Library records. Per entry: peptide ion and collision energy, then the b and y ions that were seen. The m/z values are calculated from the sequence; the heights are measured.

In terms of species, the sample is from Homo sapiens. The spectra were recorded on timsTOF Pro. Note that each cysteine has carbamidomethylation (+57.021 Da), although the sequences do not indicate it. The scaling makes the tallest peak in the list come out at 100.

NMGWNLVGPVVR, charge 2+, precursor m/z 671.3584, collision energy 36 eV
303.112 33.5 (b3)
470.309 43.5 (y4)
489.191 32.5 (b4)
527.330 65.0 (y5)
626.398 100.0 (y6)
716.318 49.0 (b6)
739.482 59.0 (y7)
815.387 22.5 (b7)
853.525 22.5 (y8)
1039.605 20.0 (y9)
1096.626 31.5 (y10)

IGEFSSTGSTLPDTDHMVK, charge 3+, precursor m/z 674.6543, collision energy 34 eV
471.721 18.5 (y8 2+)
514.281 44.6 (y4)
534.256 22.3 (b5)
621.288 21.8 (b6)
622.303 43.1 (y11 2+)
730.355 34.6 (y6)
744.854 61.1 (y14 2+)
788.370 31.8 (y15 2+)
845.382 19.4 (y7)
861.904 100.0 (y16 2+)
942.435 31.8 (y8)
954.936 42.2 (y18 2+)
1156.567 35.1 (y10)
1243.599 11.8 (y11)
1300.620 27.0 (y12)

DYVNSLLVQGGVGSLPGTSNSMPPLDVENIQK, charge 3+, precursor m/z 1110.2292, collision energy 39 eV
502.298 35.1 (y4)
576.817 100.0 (y10 2+)
685.853 41.9 (y12 2+)
692.325 25.4 (b6)
805.409 44.4 (b7)
904.477 41.9 (b8)
913.951 33.2 (y17 2+)
970.493 29.3 (y18 2+)
1032.536 23.9 (b9)
1042.520 30.2 (y20 2+)
1089.557 37.5 (b10)
1120.565 37.1 (y22 2+)
1149.076 31.7 (y23 2+)
1213.105 43.4 (y24 2+)
1245.647 41.0 (b12)
1262.639 27.8 (y25 2+)
1283.666 16.1 (y11)

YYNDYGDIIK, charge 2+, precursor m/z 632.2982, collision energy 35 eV
260.197 73.3 (y2)
327.134 76.2 (b2)
373.281 72.4 (y3)
441.177 100.0 (b3)
488.308 45.7 (y4)
545.329 43.8 (y5)
708.393 71.4 (y6)
823.420 43.8 (y7)
937.463 63.8 (y8)

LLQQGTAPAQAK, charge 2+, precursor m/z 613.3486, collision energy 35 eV
346.208 57.1 (y3)
417.246 30.8 (y4)
483.293 40.2 (b4)
514.298 100.0 (y5)
585.336 37.1 (y6)
686.383 31.2 (y7)
743.405 64.3 (y8)
871.463 17.4 (y9)
999.522 17.4 (y10)
1112.606 4.0 (y11)

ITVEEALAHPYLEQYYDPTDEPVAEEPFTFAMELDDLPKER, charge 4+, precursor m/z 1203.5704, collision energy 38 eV
572.293 11.2 (b5)
642.393 100.0 (y5)
756.414 55.1 (b7)
757.420 46.7 (y6)
797.909 68.2 (b14 2+)
827.451 70.1 (b8)
872.447 73.8 (y7)
879.441 60.7 (b15 2+)
904.948 41.1 (y15 2+)
960.973 72.9 (b16 2+)
964.510 21.5 (b9)
1018.486 68.2 (b17 2+)
1067.012 56.1 (b18 2+)
1119.043 94.4 (y19 2+)
1167.570 58.9 (y20 2+)
1175.050 71.0 (b20 2+)
1232.091 58.9 (y21 2+)
1239.571 67.3 (b21 2+)
1373.150 72.9 (b24 2+)
1388.655 58.0 (y24 2+)
1527.700 65.4 (y26 2+)

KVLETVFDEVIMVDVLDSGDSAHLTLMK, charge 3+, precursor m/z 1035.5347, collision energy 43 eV
278.153 20.5 (y2)
341.255 37.0 (b3)
391.237 39.5 (y3)
470.297 57.0 (b4)
531.279 100.0 (b9 2+)
571.345 41.5 (b5)
580.292 12.0 (y11 2+)
580.814 57.0 (b10 2+)
605.369 10.0 (y5)
637.356 86.5 (b11 2+)
637.806 74.0 (y12 2+)
670.413 32.5 (b6)
742.428 20.0 (y6)
743.882 39.5 (y14 2+)
752.410 36.5 (b13 2+)
801.396 41.0 (y15 2+)
809.923 45.5 (b14 2+)
813.465 54.5 (y7)
859.458 51.5 (b15 2+)
900.497 25.0 (y8)
916.450 29.5 (y17 2+)
932.509 81.5 (b8)
972.992 28.0 (y18 2+)
1061.551 40.0 (b9)
1072.546 19.5 (y10)
1159.578 24.5 (y11)
1160.620 41.0 (b10)
1273.704 39.5 (b11)
1387.689 40.0 (y13)
1414.225 10.0 (b26 2+)
1439.217 28.5 (y26 2+)
1479.746 36.0 (b27 2+)
1503.813 24.5 (b13)
1601.784 22.5 (y15)

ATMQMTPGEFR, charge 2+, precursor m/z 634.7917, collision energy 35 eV
322.187 12.5 (y2)
432.191 14.3 (b4)
508.251 10.9 (y4)
563.232 23.7 (b5)
605.304 24.3 (y5)
706.352 100.0 (y6)
837.392 60.8 (y7)
965.451 16.7 (y8)
1096.491 15.2 (y9)
1197.539 9.1 (y10)

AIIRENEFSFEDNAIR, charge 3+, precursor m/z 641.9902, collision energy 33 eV
359.240 33.3 (y3)
454.314 28.8 (b4)
473.283 90.1 (y4)
583.356 100.0 (b5)
588.310 51.5 (y5)
697.399 18.2 (b6)
717.353 90.9 (y6)
813.879 42.4 (y13 2+)
826.442 72.0 (b7)
864.421 57.6 (y7)
870.421 64.4 (y14 2+)
875.426 47.0 (b15 2+)
951.453 39.4 (y8)
973.510 38.6 (b8)
1060.542 17.4 (b9)
1207.611 32.6 (b10)

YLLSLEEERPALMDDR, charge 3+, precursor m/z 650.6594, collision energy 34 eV
277.155 100.0 (b2)
290.146 58.9 (y2)
405.173 54.1 (y3)
536.213 65.3 (y4)
737.354 72.6 (y12 2+)
780.870 53.2 (y13 2+)
837.412 77.4 (y14 2+)
893.954 76.6 (y15 2+)

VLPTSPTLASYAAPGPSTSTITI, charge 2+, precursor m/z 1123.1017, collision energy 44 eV
498.292 48.8 (b5)
635.361 100.0 (y6)
809.477 70.4 (b8)
876.467 53.6 (y9)
880.514 67.2 (b9)
967.546 19.2 (b10)
973.520 41.6 (y10)
1044.557 76.0 (y11)
1130.609 27.2 (b11)
1201.646 52.8 (b12)
1272.683 50.4 (b13)